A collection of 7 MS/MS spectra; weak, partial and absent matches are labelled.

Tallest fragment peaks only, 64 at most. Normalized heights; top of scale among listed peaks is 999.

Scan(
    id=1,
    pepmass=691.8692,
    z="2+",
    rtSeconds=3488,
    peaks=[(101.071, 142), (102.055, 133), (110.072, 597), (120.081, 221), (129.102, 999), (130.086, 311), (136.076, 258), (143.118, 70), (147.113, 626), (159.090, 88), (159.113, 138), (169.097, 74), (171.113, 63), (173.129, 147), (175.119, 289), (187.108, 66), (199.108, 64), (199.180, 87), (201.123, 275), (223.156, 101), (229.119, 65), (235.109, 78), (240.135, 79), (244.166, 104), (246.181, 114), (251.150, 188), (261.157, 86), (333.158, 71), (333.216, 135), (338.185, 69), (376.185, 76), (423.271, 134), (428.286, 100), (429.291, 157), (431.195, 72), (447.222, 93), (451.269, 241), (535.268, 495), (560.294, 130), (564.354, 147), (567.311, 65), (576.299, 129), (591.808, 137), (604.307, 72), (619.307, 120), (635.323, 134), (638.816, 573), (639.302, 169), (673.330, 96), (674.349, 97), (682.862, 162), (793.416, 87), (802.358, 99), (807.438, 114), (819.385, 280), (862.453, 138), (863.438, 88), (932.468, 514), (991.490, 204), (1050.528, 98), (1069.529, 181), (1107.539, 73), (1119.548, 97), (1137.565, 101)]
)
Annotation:
y1 +K: 147.113
y2 +V: 246.181
y3 +S: 333.216
y5 +QD: 576.299
y7 +QD: 819.385
y8 +L: 932.468
y9 +H: 1069.529
y9++: 535.268
y10++ +L: 591.808
y11++ +S: 635.323
b2 +LS: 201.123
b4 +LH: 451.269
b5 +L: 564.354
b7 +QD: 807.438
b9 +QD: 1050.528
b10 +S: 1137.565
y1-H2O: 129.102
y1-NH3: 130.086
y7-NH3: 802.358
b10-H2O: 1119.548
a2: 173.129
a4: 423.271
precursor-H2O++: 682.862
int(SV-CO): 159.113
int(SV-H2O): 169.097
int(SV): 187.108
int(LH-CO): 223.156
int(LH): 251.150
int(SLH): 338.185
immonium Q: 101.071
immonium H: 110.072
Leading candidate: LSLHLQDQDSVK
Est. probability: 99%
PTMs: none; Calculated monoisotopic mass: 1381.7201 Da; Observed mass: 1381.724 Da

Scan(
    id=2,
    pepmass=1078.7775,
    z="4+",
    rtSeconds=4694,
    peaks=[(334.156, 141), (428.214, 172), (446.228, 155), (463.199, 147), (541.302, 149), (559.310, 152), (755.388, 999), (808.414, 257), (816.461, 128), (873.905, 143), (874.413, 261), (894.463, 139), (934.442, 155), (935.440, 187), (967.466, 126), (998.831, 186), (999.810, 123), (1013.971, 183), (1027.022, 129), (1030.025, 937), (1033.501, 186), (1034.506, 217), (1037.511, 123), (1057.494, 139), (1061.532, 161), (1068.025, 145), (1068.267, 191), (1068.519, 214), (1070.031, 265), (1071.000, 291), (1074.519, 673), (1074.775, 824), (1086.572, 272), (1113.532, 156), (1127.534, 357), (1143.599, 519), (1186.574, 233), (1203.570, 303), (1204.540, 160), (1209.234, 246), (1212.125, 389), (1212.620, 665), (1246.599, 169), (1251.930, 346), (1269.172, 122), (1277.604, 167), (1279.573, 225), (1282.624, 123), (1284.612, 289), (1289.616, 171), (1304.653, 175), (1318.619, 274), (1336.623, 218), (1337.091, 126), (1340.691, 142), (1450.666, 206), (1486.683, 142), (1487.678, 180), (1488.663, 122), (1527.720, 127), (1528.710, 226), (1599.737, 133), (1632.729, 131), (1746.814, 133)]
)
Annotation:
y7: 755.388
y11: 1277.604
y18++: 1030.025
y19++ +L: 1086.572
y20++ +N: 1143.599
y21++ +H: 1212.125
y21+++: 808.414
y24++ +GSI: 1340.691
y27+++ +GQE: 998.831
y32+++: 1209.234
y33+++ +K: 1251.930
y34+++ +L: 1289.616
b5: 446.228
b6 +L: 559.310
b8 +KE: 816.461
b10 +EE: 1074.519
b11 +E: 1203.570
b12 +D: 1318.619
b15 +GQE: 1632.729
b19++: 1013.971
b20++ +N: 1071.000
b21++ +L: 1127.534
b32+++: 1186.574
b5-H2O: 428.214
b6-H2O: 541.302
b10-NH3: 1057.494
b14-NH3: 1486.683
y21++ M+1: 1212.620
b14-NH3 M+1: 1487.678
Leading candidate: TGSSLLKEEEEDGQEGSIHNLPLVTSQRPFYDGPMPTPR
Est. probability: 90%
PTMs: none; Calculated monoisotopic mass: 4311.0754 Da; Observed mass: 4311.081 Da

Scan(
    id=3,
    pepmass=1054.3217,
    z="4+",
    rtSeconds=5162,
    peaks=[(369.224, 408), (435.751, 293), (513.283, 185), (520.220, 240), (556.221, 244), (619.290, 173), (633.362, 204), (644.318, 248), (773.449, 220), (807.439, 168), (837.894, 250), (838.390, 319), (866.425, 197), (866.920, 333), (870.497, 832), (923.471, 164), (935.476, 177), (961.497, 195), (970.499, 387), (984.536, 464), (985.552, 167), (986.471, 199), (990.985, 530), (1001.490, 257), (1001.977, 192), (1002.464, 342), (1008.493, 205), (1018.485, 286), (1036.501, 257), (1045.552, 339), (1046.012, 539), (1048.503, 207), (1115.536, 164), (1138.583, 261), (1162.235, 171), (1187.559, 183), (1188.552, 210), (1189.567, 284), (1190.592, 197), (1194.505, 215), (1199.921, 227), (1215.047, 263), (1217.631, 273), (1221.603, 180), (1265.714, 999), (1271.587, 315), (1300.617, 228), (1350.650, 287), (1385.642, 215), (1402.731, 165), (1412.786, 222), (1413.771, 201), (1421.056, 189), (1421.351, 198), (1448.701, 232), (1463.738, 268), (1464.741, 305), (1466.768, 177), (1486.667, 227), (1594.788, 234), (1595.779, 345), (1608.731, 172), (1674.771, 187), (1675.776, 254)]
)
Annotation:
y7: 773.449
y8 +P: 870.497
y8++: 435.751
y9 +N: 984.536
y12 +PLA: 1265.714
y12++: 633.362
y13 +F: 1412.786
b9: 1036.501
b17++: 970.499
b22++: 1217.631
y14-NH3: 1466.768
b9-H2O: 1018.485
b10-H2O: 1115.536
b17-H2O++: 961.497
Leading candidate: HPISEELETPIKDSHLIPTPQAPSIAFPLANPPVAPHPR
Est. probability: 60%
Observed mass: 4213.258 Da

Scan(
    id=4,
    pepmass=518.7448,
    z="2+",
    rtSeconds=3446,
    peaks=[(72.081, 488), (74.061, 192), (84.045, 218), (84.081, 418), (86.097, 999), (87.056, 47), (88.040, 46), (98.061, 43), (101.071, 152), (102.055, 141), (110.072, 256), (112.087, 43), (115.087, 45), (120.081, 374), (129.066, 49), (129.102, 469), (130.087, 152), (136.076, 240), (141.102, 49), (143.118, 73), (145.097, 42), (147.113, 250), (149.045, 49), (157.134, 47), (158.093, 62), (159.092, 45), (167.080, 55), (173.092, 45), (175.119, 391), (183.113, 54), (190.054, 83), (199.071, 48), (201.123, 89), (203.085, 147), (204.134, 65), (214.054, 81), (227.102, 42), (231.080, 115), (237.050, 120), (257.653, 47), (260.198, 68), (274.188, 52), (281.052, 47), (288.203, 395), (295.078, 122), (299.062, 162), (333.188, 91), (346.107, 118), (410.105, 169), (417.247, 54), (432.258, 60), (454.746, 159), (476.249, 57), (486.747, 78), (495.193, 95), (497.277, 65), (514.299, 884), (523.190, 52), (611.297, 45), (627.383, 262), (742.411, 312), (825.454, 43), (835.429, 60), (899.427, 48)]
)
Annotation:
y1 +R: 175.119
y2 +I: 288.203
y3 +E: 417.247
y4 +P: 514.299
y4++: 257.653
y5 +I: 627.383
y6 +D: 742.411
b2 +M[+15.9949]M[+15.9949]: 295.078
b3 +D: 410.105
b4 +I: 523.190
y1-NH3: 158.093
y4-NH3: 497.277
b2-CH4SO: 231.080
b3-CH4SO: 346.107
a4: 495.193
precursor-CH4SO++: 486.747
immonium E-H2O: 84.045
immonium L/I: 86.097
immonium D: 88.040
immonium E: 102.055
immonium R-NH3: 112.087
Leading candidate: M[+15.9949]M[+15.9949]DIPEIR
Est. probability: 99%
PTMs: oxidation on M1 and oxidation on M2; Calculated monoisotopic mass: 1035.4729 Da; Observed mass: 1035.475 Da

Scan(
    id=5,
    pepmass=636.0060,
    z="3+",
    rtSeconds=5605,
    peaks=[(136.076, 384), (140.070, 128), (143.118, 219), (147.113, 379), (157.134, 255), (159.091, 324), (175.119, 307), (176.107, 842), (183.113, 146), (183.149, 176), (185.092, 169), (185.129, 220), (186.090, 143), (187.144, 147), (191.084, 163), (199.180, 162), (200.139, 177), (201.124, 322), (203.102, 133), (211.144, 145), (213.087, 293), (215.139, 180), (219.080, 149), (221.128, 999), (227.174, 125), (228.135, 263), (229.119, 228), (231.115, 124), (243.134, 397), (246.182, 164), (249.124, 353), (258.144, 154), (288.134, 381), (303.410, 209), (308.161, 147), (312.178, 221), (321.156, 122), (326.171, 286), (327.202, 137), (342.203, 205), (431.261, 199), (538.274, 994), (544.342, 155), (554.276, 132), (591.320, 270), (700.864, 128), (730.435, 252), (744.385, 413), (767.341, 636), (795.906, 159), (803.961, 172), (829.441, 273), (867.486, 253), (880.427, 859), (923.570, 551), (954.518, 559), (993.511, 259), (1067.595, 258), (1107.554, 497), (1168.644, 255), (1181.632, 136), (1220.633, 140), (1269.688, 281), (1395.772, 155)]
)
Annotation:
y1 +K: 147.113
y2 +V: 246.182
y4 +AN: 431.261
y5 +L: 544.342
y6 +W: 730.435
y7 +H: 867.486
y8 +S: 954.518
y9 +I: 1067.595
y10 +T: 1168.644
y11 +T: 1269.688
y12++ +M: 700.864
y13++ +S: 744.385
y15++ +GL: 829.441
b2 +FT: 249.124
b2-H2O: 231.115
b3-H2O: 288.134
a2: 221.128
int(GLS): 258.144
immonium W: 159.091
Leading candidate: FTGLSMTTISHWLANVK
Est. probability: 99%
PTMs: none; Calculated monoisotopic mass: 1904.9819 Da; Observed mass: 1904.996 Da

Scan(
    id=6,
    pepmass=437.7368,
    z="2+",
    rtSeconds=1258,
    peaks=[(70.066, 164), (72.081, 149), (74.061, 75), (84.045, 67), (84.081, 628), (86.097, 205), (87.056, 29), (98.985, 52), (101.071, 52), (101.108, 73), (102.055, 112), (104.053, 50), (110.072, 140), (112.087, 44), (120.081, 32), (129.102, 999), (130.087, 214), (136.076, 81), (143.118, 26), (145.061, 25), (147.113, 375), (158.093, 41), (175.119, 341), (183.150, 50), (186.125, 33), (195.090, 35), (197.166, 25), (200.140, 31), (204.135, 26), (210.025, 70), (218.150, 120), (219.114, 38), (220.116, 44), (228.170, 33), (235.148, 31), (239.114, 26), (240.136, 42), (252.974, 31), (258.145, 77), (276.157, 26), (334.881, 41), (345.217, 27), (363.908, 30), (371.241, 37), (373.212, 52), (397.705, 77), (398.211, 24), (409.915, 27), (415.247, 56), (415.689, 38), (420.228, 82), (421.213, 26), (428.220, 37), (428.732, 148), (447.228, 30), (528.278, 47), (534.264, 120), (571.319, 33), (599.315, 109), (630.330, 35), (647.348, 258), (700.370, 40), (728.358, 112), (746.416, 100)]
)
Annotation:
y1 +K: 147.113
y2 +E: 276.157
y6++: 373.212
b4: 528.278
b5 +A: 599.315
b6 +E: 728.358
y1-H2O: 129.102
y1-NH3: 130.087
y2-H2O: 258.145
a1: 102.055
a5: 571.319
precursor-H2O++: 428.732
immonium E-H2O: 84.045
immonium K-NH3: 84.081
immonium L/I: 86.097
immonium K: 101.108
immonium R-NH3: 112.087
Leading candidate: ERELAEK
Est. probability: 85%
PTMs: none; Calculated monoisotopic mass: 873.4556 Da; Observed mass: 873.459 Da

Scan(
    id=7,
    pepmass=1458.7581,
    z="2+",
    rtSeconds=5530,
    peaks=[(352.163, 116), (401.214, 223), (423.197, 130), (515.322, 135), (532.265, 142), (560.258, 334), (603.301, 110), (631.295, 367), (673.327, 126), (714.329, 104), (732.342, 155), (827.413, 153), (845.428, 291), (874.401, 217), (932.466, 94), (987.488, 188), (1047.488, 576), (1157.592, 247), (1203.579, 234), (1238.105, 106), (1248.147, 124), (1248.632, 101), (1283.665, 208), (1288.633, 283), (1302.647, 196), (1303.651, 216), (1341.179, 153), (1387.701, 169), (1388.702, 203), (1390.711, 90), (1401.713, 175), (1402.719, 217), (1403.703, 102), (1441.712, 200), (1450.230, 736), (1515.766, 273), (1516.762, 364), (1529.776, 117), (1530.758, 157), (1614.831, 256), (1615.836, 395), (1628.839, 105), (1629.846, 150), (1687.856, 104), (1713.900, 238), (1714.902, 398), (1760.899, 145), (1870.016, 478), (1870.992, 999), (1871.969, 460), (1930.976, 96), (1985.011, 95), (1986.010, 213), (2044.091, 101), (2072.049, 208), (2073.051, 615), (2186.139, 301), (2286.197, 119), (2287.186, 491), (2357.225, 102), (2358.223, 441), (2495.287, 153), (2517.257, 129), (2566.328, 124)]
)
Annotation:
y3 +PER: 401.214
y6 +SGQ: 673.327
y8 +SN: 874.401
y9 +L: 987.488
y11 +GL: 1157.592
y12 +M: 1288.633
y13 +V: 1387.701
y14 +Q: 1515.766
y15 +V: 1614.831
y16 +V: 1713.900
y19 +DGV: 1985.011
y20 +S: 2072.049
y22 +TL: 2286.197
y23 +A: 2357.225
b3 +HVD: 352.163
b4 +A: 423.197
b5 +H: 560.258
b6 +A: 631.295
b7 +T: 732.342
b8 +L: 845.428
b9 +S: 932.466
b10 +D: 1047.488
b12 +GV: 1203.579
b13 +V: 1302.647
b14 +V: 1401.713
b15 +Q: 1529.776
b16 +V: 1628.839
b7-H2O: 714.329
b8-H2O: 827.413
a5: 532.265
a6: 603.301
precursor-NH3++: 1450.230
b13 M+1: 1303.651
y13 M+1: 1388.702
b14 M+1: 1402.719
y14 M+1: 1516.762
y15 M+1: 1615.836
b16 M+1: 1629.846
y16 M+1: 1714.902
y19 M+1: 1986.010
Leading candidate: HVDAHATLSDGVVVQVMGLLSNSGQPER
Est. probability: 90%
PTMs: none; Calculated monoisotopic mass: 2915.4560 Da; Observed mass: 2915.502 Da

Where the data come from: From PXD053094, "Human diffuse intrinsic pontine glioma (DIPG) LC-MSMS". Organism(s): Homo sapiens. Whole-cell lysates of DIPG cells immunoprecipitated with anti-Flag affinity gel, eluates run on SDS-PAGE, Coomassie-stained bands excised, in-gel digested and analysed by LC-MS/MS on a Q Exactive HF; database search against human UniProt at 1% FDR. Recorded for this sample: material: anti-Flag immunoprecipitate from whole-cell lysate; extract: Flag affinity pull-down, SDS-PAGE gel bands. The proteins had been digested by trypsin. Acquired on Q Exactive HF with HCD.